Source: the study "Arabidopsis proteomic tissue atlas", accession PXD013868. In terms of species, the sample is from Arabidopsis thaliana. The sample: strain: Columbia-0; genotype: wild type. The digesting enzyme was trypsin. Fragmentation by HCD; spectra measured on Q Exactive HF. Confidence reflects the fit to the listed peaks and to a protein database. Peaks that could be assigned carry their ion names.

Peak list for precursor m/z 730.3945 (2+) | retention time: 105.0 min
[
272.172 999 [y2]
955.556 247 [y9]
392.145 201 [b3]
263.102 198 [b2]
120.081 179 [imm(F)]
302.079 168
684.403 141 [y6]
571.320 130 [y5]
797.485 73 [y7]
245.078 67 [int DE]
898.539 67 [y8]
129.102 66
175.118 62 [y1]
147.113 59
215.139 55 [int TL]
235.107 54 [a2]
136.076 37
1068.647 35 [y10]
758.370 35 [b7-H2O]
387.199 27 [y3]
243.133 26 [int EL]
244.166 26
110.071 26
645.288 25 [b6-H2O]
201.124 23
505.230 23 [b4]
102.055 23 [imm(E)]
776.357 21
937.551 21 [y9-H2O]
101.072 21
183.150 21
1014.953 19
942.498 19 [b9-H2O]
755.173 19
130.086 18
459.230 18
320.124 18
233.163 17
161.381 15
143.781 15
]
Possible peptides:
* FDELGTLLAIDPR - 99%
Chemical formula: C66H106N16O21; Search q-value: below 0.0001; Measured neutral mass: 1458.774 Da; Residues the ladder does not order: F1-D2, A9-I10